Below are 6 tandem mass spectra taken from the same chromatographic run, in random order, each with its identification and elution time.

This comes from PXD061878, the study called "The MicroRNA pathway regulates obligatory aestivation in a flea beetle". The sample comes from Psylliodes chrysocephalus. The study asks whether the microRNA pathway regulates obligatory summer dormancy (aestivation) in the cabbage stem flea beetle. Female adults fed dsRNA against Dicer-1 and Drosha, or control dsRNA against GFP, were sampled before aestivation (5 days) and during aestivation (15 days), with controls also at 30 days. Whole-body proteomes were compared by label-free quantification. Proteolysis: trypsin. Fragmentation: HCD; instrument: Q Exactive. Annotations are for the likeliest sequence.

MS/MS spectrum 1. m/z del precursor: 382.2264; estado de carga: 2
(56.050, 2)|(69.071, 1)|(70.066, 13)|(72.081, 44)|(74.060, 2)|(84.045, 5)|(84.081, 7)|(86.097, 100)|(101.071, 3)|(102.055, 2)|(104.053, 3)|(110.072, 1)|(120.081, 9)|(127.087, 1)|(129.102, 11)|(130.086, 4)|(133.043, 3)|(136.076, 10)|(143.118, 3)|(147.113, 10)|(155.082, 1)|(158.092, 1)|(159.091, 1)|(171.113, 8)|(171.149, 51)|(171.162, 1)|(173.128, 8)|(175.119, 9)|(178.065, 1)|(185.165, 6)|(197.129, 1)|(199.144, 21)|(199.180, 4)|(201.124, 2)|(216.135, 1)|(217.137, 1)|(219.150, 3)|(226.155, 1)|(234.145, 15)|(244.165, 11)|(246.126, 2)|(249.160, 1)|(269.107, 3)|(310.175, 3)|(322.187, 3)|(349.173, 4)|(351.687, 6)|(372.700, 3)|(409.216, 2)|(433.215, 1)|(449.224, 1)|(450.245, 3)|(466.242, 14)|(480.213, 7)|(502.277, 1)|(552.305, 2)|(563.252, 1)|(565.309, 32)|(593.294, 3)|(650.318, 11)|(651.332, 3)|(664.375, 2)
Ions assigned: 72.081 is imm. V, 120.081 is imm. F, 158.092 is y1-NH3, 171.149 is a2, 175.119 is y1, 199.144 is b2, 322.187 is y2, 409.216 is y3, 466.242 is y4, 565.309 is y5, 664.375 is y6
Peptide candidates:
  VVVGSFR 99%
RT (min): 22.8

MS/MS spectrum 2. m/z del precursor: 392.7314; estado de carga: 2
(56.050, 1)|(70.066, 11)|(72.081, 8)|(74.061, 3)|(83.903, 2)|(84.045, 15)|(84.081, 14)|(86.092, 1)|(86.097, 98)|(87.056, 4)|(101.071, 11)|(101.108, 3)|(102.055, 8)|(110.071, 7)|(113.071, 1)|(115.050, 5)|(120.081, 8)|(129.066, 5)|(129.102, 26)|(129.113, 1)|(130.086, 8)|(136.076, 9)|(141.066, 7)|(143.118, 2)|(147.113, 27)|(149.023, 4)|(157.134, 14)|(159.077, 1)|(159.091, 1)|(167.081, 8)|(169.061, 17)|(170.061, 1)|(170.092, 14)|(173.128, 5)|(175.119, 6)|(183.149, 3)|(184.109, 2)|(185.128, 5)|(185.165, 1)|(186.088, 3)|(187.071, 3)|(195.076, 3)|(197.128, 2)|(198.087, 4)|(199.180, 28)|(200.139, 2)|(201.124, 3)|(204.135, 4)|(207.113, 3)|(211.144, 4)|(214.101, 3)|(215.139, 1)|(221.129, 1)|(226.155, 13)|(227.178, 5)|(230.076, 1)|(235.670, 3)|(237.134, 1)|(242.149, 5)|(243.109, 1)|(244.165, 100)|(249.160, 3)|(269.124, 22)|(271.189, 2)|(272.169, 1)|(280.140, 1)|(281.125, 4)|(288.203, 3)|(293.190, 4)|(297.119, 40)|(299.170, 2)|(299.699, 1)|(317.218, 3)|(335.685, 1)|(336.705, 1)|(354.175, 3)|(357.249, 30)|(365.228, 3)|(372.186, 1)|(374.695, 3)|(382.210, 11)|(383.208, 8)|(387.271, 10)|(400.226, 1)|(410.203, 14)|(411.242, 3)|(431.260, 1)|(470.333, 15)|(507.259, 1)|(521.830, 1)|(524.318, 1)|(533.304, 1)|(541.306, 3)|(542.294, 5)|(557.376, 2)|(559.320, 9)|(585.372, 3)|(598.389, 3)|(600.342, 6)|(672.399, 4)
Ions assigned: 70.066 is imm. P, 84.045 is imm. E-H2O, 84.081 is imm. K-NH3, 86.097 is imm. L/I, 101.071 is GA-CO internal, 101.108 is imm. K, 102.055 is a1, 129.066 is GA internal, 129.102 is y1-H2O, 130.086 is y1-NH3, 147.113 is y1, 157.134 is AL-CO internal, 159.077 is a2, 169.061 is b2-H2O, 183.149 is LP-CO internal, 185.128 is AL internal, 186.088 is GGA internal, 187.071 is b2, 199.180 is LL-CO internal, 211.144 is LP internal, 226.155 is y2-H2O, 227.178 is LL internal, 235.670 is y4++, 242.149 is GAL internal, 244.165 is y2, 271.189 is y5++, 297.119 is b4-H2O, 299.170 is GGAL internal, 299.699 is y6++, 357.249 is y3, 410.203 is b5-H2O, 470.333 is y4, 598.389 is y6
Peptide candidates:
  EGGALLPK 99%
Probable co-eluting peptide: GGDGIVIR (2+, m/z 393.73): 115.050 is b2, 175.119 is y1, 230.076 is b3, 288.203 is y2, 387.271 is y3, 557.376 is y5, 672.399 is y6
RT (min): 21.4

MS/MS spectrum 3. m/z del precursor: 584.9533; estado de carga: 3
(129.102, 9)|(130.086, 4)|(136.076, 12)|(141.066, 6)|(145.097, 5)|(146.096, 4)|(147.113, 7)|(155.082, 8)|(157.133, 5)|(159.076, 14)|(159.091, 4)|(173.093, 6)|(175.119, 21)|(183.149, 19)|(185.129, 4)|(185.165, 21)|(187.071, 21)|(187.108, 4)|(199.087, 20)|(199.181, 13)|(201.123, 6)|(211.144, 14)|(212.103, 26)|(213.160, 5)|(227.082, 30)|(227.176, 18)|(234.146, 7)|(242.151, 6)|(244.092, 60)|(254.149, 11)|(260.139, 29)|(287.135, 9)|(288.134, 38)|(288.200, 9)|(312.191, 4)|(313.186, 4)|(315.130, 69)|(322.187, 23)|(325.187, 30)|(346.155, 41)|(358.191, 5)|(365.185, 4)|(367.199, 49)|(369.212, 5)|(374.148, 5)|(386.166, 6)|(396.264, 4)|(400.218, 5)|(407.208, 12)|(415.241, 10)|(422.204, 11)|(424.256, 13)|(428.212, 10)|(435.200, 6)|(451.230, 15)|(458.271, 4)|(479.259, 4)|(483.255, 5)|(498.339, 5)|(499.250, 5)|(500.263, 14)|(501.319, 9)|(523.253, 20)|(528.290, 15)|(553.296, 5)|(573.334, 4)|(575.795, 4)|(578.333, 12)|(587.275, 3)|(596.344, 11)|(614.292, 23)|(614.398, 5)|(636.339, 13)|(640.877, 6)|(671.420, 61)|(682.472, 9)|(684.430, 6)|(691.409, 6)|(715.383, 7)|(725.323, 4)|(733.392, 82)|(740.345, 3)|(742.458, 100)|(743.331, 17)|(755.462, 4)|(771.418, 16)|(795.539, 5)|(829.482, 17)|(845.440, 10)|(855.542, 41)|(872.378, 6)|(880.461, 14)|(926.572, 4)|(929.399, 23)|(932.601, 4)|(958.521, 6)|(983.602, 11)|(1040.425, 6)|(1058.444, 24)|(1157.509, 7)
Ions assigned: 136.076 is imm. Y, 145.097 is a2, 155.082 is b2-H2O, 173.093 is b2, 175.119 is y1, 254.149 is b3-H2O, 322.187 is y2, 369.212 is b4, 451.230 is y3, 483.255 is b5, 578.333 is b6-H2O, 596.344 is b6, 614.292 is y4, 725.323 is y5-H2O, 743.331 is y5, 872.378 is y6, 929.399 is y7, 1040.425 is y8-H2O, 1058.444 is y8, 1157.509 is y9
Peptide candidates:
  ATVPNLVEGEEYEFR 99%
RT (min): 53.5

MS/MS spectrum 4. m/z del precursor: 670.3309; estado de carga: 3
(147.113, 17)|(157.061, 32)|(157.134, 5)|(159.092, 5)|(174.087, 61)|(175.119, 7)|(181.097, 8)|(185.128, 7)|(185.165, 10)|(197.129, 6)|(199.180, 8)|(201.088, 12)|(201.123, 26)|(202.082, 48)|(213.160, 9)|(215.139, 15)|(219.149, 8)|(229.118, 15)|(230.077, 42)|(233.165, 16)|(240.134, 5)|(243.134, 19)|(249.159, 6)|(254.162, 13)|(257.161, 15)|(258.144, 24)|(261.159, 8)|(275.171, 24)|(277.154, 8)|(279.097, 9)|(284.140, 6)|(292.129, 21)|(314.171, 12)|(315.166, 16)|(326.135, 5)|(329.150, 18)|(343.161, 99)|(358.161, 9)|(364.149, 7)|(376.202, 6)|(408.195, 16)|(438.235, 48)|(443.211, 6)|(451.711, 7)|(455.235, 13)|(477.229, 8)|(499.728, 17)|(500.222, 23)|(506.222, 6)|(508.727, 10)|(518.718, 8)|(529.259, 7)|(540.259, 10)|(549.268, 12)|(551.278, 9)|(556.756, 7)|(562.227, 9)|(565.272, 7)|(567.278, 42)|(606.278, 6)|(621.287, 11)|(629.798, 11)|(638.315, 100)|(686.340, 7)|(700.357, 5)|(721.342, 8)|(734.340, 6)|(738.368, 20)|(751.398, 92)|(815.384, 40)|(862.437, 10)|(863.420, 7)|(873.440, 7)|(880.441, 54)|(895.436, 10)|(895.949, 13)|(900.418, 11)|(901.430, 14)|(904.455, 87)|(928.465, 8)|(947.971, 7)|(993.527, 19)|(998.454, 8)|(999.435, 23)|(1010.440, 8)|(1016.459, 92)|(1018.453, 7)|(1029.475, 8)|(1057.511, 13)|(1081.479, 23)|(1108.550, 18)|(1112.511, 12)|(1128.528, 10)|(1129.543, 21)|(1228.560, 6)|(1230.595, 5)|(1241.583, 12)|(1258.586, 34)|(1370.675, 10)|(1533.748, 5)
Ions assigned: 147.113 is y1, 157.134 is LA-CO internal, 159.092 is imm. W, 174.087 is a2, 185.128 is LA internal, 201.088 is AE internal, 201.123 is DL-CO internal, 202.082 is b2, 215.139 is LE-CO internal, 229.118 is DL internal, 243.134 is LE internal, 254.162 is PR internal, 257.161 is y2-H2O, 258.144 is y2-NH3, 275.171 is y2, 279.097 is YD internal, 284.140 is y4++, 292.129 is YQ internal, 314.171 is ELA internal, 358.161 is DLE internal, 364.149 is AEY internal, 376.202 is y6++, 438.235 is y3, 443.211 is ELAE internal, 455.235 is b4, 499.728 is b8-H2O++, 500.222 is b8-NH3++, 549.268 is y4-H2O, 556.756 is b9-NH3++, 562.227 is PWYD internal, 565.272 is b9++, 567.278 is y4, 621.287 is y5-NH3, 629.798 is b10++, 638.315 is y5, 686.340 is b11++, 700.357 is PRPWY internal, 721.342 is b6-NH3, 738.368 is b6, 751.398 is y6, 815.384 is PRPWYD internal, 862.437 is y7-H2O, 863.420 is y7-NH3, 873.440 is a7, 880.441 is y7, 895.949 is y14-NH3++, 901.430 is b7, 904.455 is y14++, 947.971 is y15++, 993.527 is y8, 998.454 is b8-H2O, 999.435 is b8-NH3, 1016.459 is b8, 1108.550 is y9, 1112.511 is b9-NH3, 1129.543 is b9, 1230.595 is a10, 1258.586 is b10
Peptide candidates:
  NSPRPWYDLELAEYQK 99%
RT (min): 50.0

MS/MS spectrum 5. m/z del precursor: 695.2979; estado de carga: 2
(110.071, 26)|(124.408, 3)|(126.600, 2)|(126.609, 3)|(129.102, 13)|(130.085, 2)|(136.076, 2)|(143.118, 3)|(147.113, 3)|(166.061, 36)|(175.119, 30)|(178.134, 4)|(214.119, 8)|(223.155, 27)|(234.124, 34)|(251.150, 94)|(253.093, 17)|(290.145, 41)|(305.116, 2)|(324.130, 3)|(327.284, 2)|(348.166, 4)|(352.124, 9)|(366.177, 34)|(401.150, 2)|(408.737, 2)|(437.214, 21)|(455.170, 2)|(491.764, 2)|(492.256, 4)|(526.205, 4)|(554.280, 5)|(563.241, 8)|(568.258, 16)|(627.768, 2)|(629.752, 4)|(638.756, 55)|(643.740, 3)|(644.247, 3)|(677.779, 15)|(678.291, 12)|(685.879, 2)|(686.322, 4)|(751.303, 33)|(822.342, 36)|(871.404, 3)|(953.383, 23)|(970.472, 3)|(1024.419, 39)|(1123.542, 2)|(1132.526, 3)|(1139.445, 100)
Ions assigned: 110.071 is imm. H, 175.119 is y1, 223.155 is a2, 251.150 is b2, 253.093 is HD internal, 290.145 is y2, 324.130 is HDA internal, 348.166 is b3-H2O, 366.177 is b3, 437.214 is b4, 455.170 is HDAM internal, 563.241 is y5, 568.258 is b5, 629.752 is y12-H2O++, 638.756 is y12++, 751.303 is y7, 822.342 is y8, 953.383 is y9, 1024.419 is y10, 1139.445 is y11
Peptide candidates:
  LHDAMAGMGTDDR 99%
RT (min): 19.0

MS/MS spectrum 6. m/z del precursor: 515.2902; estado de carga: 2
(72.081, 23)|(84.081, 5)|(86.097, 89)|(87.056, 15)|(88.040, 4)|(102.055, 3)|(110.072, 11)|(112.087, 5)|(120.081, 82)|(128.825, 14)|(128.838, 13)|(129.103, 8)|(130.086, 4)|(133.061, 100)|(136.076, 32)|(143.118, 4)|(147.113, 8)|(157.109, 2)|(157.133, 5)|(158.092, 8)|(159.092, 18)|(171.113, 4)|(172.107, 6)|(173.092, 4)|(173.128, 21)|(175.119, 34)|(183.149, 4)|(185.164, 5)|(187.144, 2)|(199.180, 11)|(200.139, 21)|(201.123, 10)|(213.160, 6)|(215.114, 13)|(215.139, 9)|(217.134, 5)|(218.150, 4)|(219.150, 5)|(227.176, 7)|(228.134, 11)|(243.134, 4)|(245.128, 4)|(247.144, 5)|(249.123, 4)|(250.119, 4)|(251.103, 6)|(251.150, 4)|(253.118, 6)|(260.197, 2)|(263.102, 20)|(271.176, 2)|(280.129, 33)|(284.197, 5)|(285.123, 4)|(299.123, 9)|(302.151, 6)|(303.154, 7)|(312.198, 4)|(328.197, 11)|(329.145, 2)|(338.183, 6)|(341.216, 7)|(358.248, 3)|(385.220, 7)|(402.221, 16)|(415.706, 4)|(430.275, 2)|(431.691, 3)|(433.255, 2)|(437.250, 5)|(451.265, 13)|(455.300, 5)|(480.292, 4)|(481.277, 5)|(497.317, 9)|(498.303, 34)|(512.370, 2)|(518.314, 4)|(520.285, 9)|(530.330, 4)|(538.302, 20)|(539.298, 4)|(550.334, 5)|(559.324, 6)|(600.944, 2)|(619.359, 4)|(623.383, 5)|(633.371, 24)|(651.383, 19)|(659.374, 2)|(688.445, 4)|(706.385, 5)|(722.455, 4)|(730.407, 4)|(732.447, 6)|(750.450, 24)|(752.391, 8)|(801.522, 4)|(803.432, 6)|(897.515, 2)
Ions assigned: 72.081 is imm. V, 86.097 is imm. L/I, 87.056 is imm. N, 110.072 is imm. H, 120.081 is imm. F, 133.061 is y1, 173.128 is a2, 185.164 is IV-CO internal, 199.180 is IL-CO internal, 201.123 is b2, 213.160 is IV internal, 217.134 is b4-H2O++, 219.150 is VF-CO internal, 227.176 is IL internal, 247.144 is VF internal, 251.150 is LH internal, 263.102 is y2-NH3, 280.129 is y2, 338.183 is LHS internal, 433.255 is b4-H2O, 437.250 is HSIV internal, 451.265 is b4, 520.285 is b5-H2O, 538.302 is b5, 623.383 is a6, 633.371 is b6-H2O, 651.383 is b6, 722.455 is a7, 750.450 is b7, 897.515 is b8
Peptide candidates:
  SILHSIVFN 98%
RT (min): 50.0